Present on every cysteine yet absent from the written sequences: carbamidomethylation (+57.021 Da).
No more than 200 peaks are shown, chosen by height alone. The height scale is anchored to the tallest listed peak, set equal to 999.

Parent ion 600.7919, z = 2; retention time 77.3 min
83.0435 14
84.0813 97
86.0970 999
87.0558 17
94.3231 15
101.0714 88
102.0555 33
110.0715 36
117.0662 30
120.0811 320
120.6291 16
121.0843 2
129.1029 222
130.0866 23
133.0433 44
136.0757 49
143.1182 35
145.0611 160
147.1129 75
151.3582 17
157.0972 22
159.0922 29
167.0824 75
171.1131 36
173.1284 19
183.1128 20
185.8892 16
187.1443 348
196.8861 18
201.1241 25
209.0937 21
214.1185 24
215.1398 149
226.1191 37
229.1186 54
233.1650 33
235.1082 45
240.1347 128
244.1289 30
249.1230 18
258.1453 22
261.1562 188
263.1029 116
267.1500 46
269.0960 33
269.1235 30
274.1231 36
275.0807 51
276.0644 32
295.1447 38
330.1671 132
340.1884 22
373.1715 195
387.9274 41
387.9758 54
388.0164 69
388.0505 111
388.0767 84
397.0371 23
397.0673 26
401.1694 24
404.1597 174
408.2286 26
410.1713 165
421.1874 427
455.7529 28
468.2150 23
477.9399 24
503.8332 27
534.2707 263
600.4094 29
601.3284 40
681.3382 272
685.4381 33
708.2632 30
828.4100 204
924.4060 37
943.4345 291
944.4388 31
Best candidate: (carb)-TIDFFLCNK [0.90]
Modified residues: carbamylation on the N-terminus
Calculated monoisotopic mass: 1199.5645 Da
Cleavages seen: 8 of 8
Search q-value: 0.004
Protein match: Desulfoferrodoxin (dfx, A0A0B7GX85)
Measured neutral mass: 1199.569 Da
Stretches of unproven order: none
Ions assigned: 84.0813: imm. K-NH3 | 86.0970: imm. L/I | 87.0558: imm. N | 117.0662: a1 | 120.0811: imm. F | 121.0843: imm. F 13C | 129.1029: y1-H2O | 130.0866: y1-NH3 | 133.0433: imm. C(cam) | 145.0611: b1 | 147.1129: y1 | 201.1241: internal ID-CO | 229.1186: internal ID | 235.1082: internal DF-CO | 240.1347: b2-H2O | 244.1289: y2-NH3 | 258.1453: b2 | 261.1562: y2 | 263.1029: internal DF | 267.1500: internal FF-CO | 274.1231: internal LC | 275.0807: internal CN | 295.1447: internal FF | 373.1715: b3 | 404.1597: y3-NH3 | 408.2286: internal FFL | 410.1713: internal DFF | 421.1874: y3 | 534.2707: y4 | 681.3382: y5 | 828.4100: y6 | 943.4345: y7 | 944.4388: y7 13C

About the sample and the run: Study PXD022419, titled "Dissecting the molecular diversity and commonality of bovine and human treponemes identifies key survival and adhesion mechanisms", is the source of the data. Conditions of this sample: organism: Treponema phagedenis; material: cell pellet. The sample was digested using trypsin. Measured on Q Exactive.